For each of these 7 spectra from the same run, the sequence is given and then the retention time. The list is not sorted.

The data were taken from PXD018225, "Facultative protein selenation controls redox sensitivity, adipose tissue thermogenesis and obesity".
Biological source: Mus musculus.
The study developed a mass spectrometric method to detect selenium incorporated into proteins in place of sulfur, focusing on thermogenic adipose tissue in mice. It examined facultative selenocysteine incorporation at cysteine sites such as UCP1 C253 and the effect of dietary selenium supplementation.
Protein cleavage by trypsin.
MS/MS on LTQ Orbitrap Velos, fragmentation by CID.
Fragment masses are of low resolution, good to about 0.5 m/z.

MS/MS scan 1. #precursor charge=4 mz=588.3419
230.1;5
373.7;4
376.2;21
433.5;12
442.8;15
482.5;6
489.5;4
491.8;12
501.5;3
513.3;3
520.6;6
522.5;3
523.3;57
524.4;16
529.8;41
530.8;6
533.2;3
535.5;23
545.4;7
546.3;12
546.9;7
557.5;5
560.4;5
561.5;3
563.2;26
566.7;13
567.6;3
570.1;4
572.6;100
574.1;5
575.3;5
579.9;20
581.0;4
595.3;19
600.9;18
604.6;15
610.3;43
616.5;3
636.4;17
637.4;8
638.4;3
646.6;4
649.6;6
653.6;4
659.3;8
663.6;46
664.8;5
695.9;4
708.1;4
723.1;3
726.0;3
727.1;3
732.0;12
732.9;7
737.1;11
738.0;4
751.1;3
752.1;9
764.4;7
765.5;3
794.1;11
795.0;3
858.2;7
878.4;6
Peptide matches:
- (+229.16)-IYC(+125.05)K(+229.16)PHFNQLFK(+229.16), 99%
Fragment matches:
230.1;5 n/a
373.7;4 n/a
376.2;21 y1
433.5;12 n/a
442.8;15 b6+++
482.5;6 n/a
489.5;4 n/a
491.8;12 b7+++
501.5;3 n/a
513.3;3 y6++
520.6;6 n/a
522.5;3 n/a
523.3;57 y2
524.4;16 y2 M+1
529.8;41 b8+++
530.8;6 n/a
533.2;3 n/a
535.5;23 n/a
545.4;7 n/a
546.3;12 b4++
546.9;7 n/a
557.5;5 n/a
560.4;5 n/a
561.5;3 n/a
563.2;26 n/a
566.7;13 n/a
567.6;3 n/a
570.1;4 n/a
572.6;100 b9+++
574.1;5 n/a
575.3;5 n/a
579.9;20 n/a
581.0;4 n/a
595.3;19 b5++
600.9;18 n/a
604.6;15 n/a
610.3;43 b10+++
616.5;3 n/a
636.4;17 y3
637.4;8 y3 M+1
638.4;3 n/a
646.6;4 n/a
649.6;6 n/a
653.6;4 n/a
659.3;8 n/a
663.6;46 b6++
664.8;5 n/a
695.9;4 n/a
708.1;4 n/a
723.1;3 n/a
726.0;3 n/a
727.1;3 n/a
732.0;12 n/a
732.9;7 n/a
737.1;11 b7++
738.0;4 n/a
751.1;3 n/a
752.1;9 n/a
764.4;7 y4
765.5;3 y4 M+1
794.1;11 b8++
795.0;3 n/a
858.2;7 n/a
878.4;6 y5
Retention time: 61.3 min

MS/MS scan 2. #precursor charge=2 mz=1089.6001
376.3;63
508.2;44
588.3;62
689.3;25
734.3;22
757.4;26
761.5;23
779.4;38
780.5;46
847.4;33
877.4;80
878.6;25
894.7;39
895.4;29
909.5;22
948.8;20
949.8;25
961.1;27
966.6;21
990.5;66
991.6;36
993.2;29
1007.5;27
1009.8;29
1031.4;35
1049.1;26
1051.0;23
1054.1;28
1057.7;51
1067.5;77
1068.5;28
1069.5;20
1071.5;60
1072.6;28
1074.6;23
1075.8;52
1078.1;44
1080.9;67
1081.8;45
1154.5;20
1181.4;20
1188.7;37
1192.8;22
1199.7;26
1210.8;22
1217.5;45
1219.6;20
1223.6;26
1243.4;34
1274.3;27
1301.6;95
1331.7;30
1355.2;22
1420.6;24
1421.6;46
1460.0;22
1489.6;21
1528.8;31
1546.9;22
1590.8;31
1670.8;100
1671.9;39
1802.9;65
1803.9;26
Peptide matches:
- (+229.16)-MFPELNNLLSTTPDK(+229.16), 99%
Fragment matches:
376.3;63 y1
508.2;44 b2
588.3;62 y3
689.3;25 y4
734.3;22 b4
757.4;26 n/a
761.5;23 n/a
779.4;38 n/a
780.5;46 n/a
847.4;33 b5
877.4;80 y6
878.6;25 n/a
894.7;39 n/a
895.4;29 n/a
909.5;22 y14++
948.8;20 n/a
949.8;25 n/a
961.1;27 n/a
966.6;21 n/a
990.5;66 y7
991.6;36 y7 M+1
993.2;29 n/a
1007.5;27 n/a
1009.8;29 n/a
1031.4;35 n/a
1049.1;26 n/a
1051.0;23 n/a
1054.1;28 n/a
1057.7;51 n/a
1067.5;77 n/a
1068.5;28 n/a
1069.5;20 n/a
1071.5;60 n/a
1072.6;28 n/a
1074.6;23 n/a
1075.8;52 b7
1078.1;44 n/a
1080.9;67 prec-H2O++
1081.8;45 n/a
1154.5;20 n/a
1181.4;20 n/a
1188.7;37 b8
1192.8;22 n/a
1199.7;26 y9-H2O
1210.8;22 n/a
1217.5;45 y9
1219.6;20 n/a
1223.6;26 n/a
1243.4;34 n/a
1274.3;27 n/a
1301.6;95 b9
1331.7;30 y10
1355.2;22 n/a
1420.6;24 n/a
1421.6;46 n/a
1460.0;22 n/a
1489.6;21 b11
1528.8;31 n/a
1546.9;22 n/a
1590.8;31 b12
1670.8;100 y13
1671.9;39 y13 M+1
1802.9;65 b14
1803.9;26 b14 M+1
Retention time: 113.0 min

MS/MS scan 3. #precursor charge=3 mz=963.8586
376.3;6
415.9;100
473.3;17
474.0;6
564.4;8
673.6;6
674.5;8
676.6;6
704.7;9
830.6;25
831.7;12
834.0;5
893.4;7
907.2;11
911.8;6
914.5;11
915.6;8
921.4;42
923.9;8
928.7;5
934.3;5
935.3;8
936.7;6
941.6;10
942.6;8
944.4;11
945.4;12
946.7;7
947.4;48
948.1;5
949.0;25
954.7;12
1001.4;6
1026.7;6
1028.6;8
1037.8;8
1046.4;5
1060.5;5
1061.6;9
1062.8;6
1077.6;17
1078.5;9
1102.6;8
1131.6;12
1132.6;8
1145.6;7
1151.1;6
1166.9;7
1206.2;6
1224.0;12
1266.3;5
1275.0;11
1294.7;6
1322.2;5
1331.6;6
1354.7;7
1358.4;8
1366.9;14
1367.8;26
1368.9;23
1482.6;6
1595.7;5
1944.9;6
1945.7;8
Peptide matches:
- (+229.16)-LTNENLYFEELYADDPK(+229.16)K(+229.16), 99%
Fragment matches:
376.3;6 y1
415.9;100 y3++
473.3;17 y4++
474.0;6 n/a
564.4;8 n/a
673.6;6 n/a
674.5;8 n/a
676.6;6 n/a
704.7;9 y8++
830.6;25 y3
831.7;12 y3 M+1
834.0;5 n/a
893.4;7 n/a
907.2;11 y11++
911.8;6 n/a
914.5;11 b6
915.6;8 n/a
921.4;42 n/a
923.9;8 n/a
928.7;5 n/a
934.3;5 n/a
935.3;8 n/a
936.7;6 n/a
941.6;10 n/a
942.6;8 n/a
944.4;11 n/a
945.4;12 y4
946.7;7 n/a
947.4;48 n/a
948.1;5 n/a
949.0;25 n/a
954.7;12 n/a
1001.4;6 n/a
1026.7;6 n/a
1028.6;8 n/a
1037.8;8 n/a
1046.4;5 n/a
1060.5;5 n/a
1061.6;9 n/a
1062.8;6 n/a
1077.6;17 b7
1078.5;9 b7 M+1
1102.6;8 n/a
1131.6;12 y6
1132.6;8 y6 M+1
1145.6;7 n/a
1151.1;6 n/a
1166.9;7 n/a
1206.2;6 n/a
1224.0;12 y16++
1266.3;5 n/a
1275.0;11 n/a
1294.7;6 y7
1322.2;5 n/a
1331.6;6 n/a
1354.7;7 n/a
1358.4;8 n/a
1366.9;14 n/a
1367.8;26 n/a
1368.9;23 n/a
1482.6;6 b10
1595.7;5 b11
1944.9;6 b14
1945.7;8 b14 M+1
Retention time: 76.8 min

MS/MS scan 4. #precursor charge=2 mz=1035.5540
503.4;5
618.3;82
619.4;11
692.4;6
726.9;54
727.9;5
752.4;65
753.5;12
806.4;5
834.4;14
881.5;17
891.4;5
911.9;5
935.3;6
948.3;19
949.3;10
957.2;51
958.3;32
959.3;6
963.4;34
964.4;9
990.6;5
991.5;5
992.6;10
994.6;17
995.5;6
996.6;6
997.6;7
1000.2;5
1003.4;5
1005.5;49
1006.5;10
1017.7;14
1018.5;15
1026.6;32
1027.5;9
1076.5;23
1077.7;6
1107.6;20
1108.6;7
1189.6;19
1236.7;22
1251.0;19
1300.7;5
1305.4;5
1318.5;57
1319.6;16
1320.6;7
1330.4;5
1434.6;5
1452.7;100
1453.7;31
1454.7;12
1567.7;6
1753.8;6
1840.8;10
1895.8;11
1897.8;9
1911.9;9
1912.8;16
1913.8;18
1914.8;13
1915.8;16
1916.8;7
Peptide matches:
- (+229.16)-SWDSEEILEGYK(+229.16)R, 99%
Fragment matches:
503.4;5 b2
618.3;82 b3
619.4;11 b3 M+1
692.4;6 n/a
726.9;54 y10++
727.9;5 n/a
752.4;65 y4
753.5;12 y4 M+1
806.4;5 a5
834.4;14 b5
881.5;17 y5
891.4;5 n/a
911.9;5 n/a
935.3;6 a6
948.3;19 n/a
949.3;10 n/a
957.2;51 n/a
958.3;32 n/a
959.3;6 n/a
963.4;34 b6
964.4;9 b6 M+1
990.6;5 n/a
991.5;5 n/a
992.6;10 n/a
994.6;17 y6
995.5;6 y6 M+1
996.6;6 n/a
997.6;7 n/a
1000.2;5 n/a
1003.4;5 n/a
1005.5;49 n/a
1006.5;10 n/a
1017.7;14 n/a
1018.5;15 n/a
1026.6;32 prec-H2O++
1027.5;9 n/a
1076.5;23 b7
1077.7;6 b7 M+1
1107.6;20 y7
1108.6;7 y7 M+1
1189.6;19 b8
1236.7;22 y8
1251.0;19 n/a
1300.7;5 b9-H2O
1305.4;5 n/a
1318.5;57 b9
1319.6;16 b9 M+1
1320.6;7 n/a
1330.4;5 n/a
1434.6;5 y10-H2O
1452.7;100 y10
1453.7;31 y10 M+1
1454.7;12 n/a
1567.7;6 y11
1753.8;6 y12
1840.8;10 n/a
1895.8;11 b12
1897.8;9 n/a
1911.9;9 n/a
1912.8;16 n/a
1913.8;18 n/a
1914.8;13 n/a
1915.8;16 n/a
1916.8;7 n/a
Retention time: 46.1 min

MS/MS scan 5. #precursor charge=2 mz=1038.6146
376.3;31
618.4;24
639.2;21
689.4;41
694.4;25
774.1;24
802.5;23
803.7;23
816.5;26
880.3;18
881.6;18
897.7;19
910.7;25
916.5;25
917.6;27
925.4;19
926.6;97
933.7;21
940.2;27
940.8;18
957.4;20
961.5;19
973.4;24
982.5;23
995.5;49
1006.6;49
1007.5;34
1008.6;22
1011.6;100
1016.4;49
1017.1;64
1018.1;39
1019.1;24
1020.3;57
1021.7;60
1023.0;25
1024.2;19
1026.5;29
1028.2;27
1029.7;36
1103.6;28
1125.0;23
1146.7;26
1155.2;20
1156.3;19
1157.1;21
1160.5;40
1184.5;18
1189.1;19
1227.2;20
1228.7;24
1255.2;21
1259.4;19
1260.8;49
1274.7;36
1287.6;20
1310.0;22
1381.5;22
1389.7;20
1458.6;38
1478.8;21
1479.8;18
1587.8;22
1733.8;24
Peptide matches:
- (+229.16)-IFQALNGATDEVVLK(+229.16), 99%
Fragment matches:
376.3;31 y1
618.4;24 b3
639.2;21 n/a
689.4;41 b4
694.4;25 y11++
774.1;24 n/a
802.5;23 b5
803.7;23 n/a
816.5;26 y5
880.3;18 n/a
881.6;18 n/a
897.7;19 n/a
910.7;25 n/a
916.5;25 b6
917.6;27 n/a
925.4;19 n/a
926.6;97 n/a
933.7;21 n/a
940.2;27 n/a
940.8;18 n/a
957.4;20 n/a
961.5;19 n/a
973.4;24 b7
982.5;23 n/a
995.5;49 n/a
1006.6;49 n/a
1007.5;34 n/a
1008.6;22 n/a
1011.6;100 n/a
1016.4;49 n/a
1017.1;64 n/a
1018.1;39 n/a
1019.1;24 n/a
1020.3;57 n/a
1021.7;60 n/a
1023.0;25 n/a
1024.2;19 n/a
1026.5;29 b8-H2O
1028.2;27 n/a
1029.7;36 prec-H2O++
1103.6;28 y8
1125.0;23 n/a
1146.7;26 n/a
1155.2;20 n/a
1156.3;19 n/a
1157.1;21 n/a
1160.5;40 y9
1184.5;18 n/a
1189.1;19 n/a
1227.2;20 n/a
1228.7;24 n/a
1255.2;21 n/a
1259.4;19 n/a
1260.8;49 b10
1274.7;36 y10
1287.6;20 n/a
1310.0;22 n/a
1381.5;22 n/a
1389.7;20 b11
1458.6;38 y12
1478.8;21 n/a
1479.8;18 n/a
1587.8;22 b13
1733.8;24 y14
Retention time: 104.7 min

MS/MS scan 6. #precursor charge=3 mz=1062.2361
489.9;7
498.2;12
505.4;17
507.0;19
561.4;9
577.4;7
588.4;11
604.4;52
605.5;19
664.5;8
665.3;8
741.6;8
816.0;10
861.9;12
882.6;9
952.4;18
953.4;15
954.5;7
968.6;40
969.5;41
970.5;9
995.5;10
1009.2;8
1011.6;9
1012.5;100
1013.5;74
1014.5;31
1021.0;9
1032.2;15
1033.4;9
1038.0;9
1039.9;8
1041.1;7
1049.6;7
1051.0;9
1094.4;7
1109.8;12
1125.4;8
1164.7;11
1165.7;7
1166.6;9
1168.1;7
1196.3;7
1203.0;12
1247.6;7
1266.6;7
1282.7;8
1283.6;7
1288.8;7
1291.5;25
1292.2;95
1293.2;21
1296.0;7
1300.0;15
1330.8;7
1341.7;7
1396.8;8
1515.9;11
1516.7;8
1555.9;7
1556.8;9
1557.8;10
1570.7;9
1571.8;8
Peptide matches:
- (+229.16)-SSTVPPGLPVYLDLC(+125.05)YIPNHSNSK(+229.16), 99%
Fragment matches:
489.9;7 n/a
498.2;12 n/a
505.4;17 b3
507.0;19 y7++
561.4;9 n/a
577.4;7 y3
588.4;11 n/a
604.4;52 b4
605.5;19 b4 M+1
664.5;8 y4
665.3;8 n/a
741.6;8 n/a
816.0;10 n/a
861.9;12 n/a
882.6;9 n/a
952.4;18 n/a
953.4;15 n/a
954.5;7 n/a
968.6;40 b8
969.5;41 n/a
970.5;9 n/a
995.5;10 y7-NH3
1009.2;8 n/a
1011.6;9 n/a
1012.5;100 y7
1013.5;74 y7 M+1
1014.5;31 n/a
1021.0;9 n/a
1032.2;15 n/a
1033.4;9 n/a
1038.0;9 n/a
1039.9;8 n/a
1041.1;7 n/a
1049.6;7 n/a
1051.0;9 n/a
1094.4;7 n/a
1109.8;12 n/a
1125.4;8 n/a
1164.7;11 b10
1165.7;7 n/a
1166.6;9 n/a
1168.1;7 n/a
1196.3;7 n/a
1203.0;12 n/a
1247.6;7 n/a
1266.6;7 n/a
1282.7;8 n/a
1283.6;7 n/a
1288.8;7 y9
1291.5;25 y20++
1292.2;95 n/a
1293.2;21 n/a
1296.0;7 n/a
1300.0;15 n/a
1330.8;7 n/a
1341.7;7 n/a
1396.8;8 n/a
1515.9;11 n/a
1516.7;8 n/a
1555.9;7 b13
1556.8;9 n/a
1557.8;10 n/a
1570.7;9 n/a
1571.8;8 n/a
Retention time: 111.2 min

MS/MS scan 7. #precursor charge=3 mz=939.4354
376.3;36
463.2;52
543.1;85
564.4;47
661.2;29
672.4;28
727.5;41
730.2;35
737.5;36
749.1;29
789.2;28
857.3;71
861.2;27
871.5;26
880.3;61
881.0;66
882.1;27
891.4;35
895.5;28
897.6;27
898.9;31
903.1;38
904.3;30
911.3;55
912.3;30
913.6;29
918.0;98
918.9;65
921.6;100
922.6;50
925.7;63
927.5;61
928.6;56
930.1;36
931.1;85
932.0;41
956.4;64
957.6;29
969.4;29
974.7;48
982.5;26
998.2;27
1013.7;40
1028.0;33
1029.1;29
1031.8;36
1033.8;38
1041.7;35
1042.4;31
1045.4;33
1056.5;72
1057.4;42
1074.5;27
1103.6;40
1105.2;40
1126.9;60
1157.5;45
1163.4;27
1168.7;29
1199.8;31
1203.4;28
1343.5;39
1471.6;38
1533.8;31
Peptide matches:
- (+229.16)-WSNYMMDWQNQFNDYTSK(+229.16), 99%
Fragment matches:
376.3;36 y1
463.2;52 y2
543.1;85 n/a
564.4;47 y3
661.2;29 n/a
672.4;28 b8++
727.5;41 y4
730.2;35 n/a
737.5;36 y10++
749.1;29 n/a
789.2;28 n/a
857.3;71 b11++
861.2;27 n/a
871.5;26 n/a
880.3;61 n/a
881.0;66 n/a
882.1;27 n/a
891.4;35 n/a
895.5;28 n/a
897.6;27 n/a
898.9;31 n/a
903.1;38 n/a
904.3;30 n/a
911.3;55 b5
912.3;30 b5 M+1
913.6;29 n/a
918.0;98 n/a
918.9;65 n/a
921.6;100 n/a
922.6;50 n/a
925.7;63 n/a
927.5;61 n/a
928.6;56 n/a
930.1;36 n/a
931.1;85 b12++
932.0;41 n/a
956.4;64 y6
957.6;29 y6 M+1
969.4;29 n/a
974.7;48 n/a
982.5;26 n/a
998.2;27 n/a
1013.7;40 n/a
1028.0;33 n/a
1029.1;29 n/a
1031.8;36 n/a
1033.8;38 n/a
1041.7;35 n/a
1042.4;31 b6
1045.4;33 b14++
1056.5;72 n/a
1057.4;42 n/a
1074.5;27 n/a
1103.6;40 y7
1105.2;40 n/a
1126.9;60 b15++
1157.5;45 b7 or y16++
1163.4;27 n/a
1168.7;29 b16-H2O++
1199.8;31 n/a
1203.4;28 n/a
1343.5;39 b8
1471.6;38 b9
1533.8;31 n/a
Retention time: 105.5 min